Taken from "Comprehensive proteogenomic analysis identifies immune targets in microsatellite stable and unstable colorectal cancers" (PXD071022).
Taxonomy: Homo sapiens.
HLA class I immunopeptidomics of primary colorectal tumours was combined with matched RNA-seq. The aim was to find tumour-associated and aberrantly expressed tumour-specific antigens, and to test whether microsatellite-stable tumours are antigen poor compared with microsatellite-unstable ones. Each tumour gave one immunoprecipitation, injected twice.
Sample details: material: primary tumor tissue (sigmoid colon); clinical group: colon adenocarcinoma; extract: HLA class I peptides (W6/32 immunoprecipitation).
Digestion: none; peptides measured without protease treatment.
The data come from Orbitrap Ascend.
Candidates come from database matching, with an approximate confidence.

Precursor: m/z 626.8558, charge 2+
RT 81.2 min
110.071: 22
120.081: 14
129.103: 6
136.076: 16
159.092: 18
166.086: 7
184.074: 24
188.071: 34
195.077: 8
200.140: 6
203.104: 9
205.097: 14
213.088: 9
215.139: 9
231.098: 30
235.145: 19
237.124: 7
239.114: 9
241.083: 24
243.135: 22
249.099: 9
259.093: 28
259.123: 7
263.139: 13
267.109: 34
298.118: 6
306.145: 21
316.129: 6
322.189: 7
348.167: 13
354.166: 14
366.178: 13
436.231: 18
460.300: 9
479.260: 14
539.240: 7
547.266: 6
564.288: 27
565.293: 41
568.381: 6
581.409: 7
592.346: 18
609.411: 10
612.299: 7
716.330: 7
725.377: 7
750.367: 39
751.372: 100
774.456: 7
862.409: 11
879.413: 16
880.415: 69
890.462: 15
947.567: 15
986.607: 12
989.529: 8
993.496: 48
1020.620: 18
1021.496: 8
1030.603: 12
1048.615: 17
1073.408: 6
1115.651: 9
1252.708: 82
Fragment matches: 110.071 imm H, 159.092 imm W, 205.097 y1, 239.114 a2, 249.099 b2-H2O, 267.109 b2, 306.145 y2, 348.167 b3-H2O, 366.178 b3, 479.260 b4, 592.346 b5, 774.456 y6, 947.567 b8, 986.607 y8, 1020.620 a9, 1030.603 b9-H2O, 1048.615 b9, 1115.651 y9, 1252.708 parent
Candidate sequences:
#1 HEVILKNITW	99%
Modified residues: none; Calculated mass: 1251.6976 Da; Explained intensity: 31%; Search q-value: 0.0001; Observed mass: 1251.697 Da; Residues the ladder does not order: K6-I8
Probably mixed in: EELEWQNRF (2+), giving 166.086 y1, 259.093 b2, 322.189 y2, 436.231 y3, 564.288 y4, 750.367 y5, 879.413 y6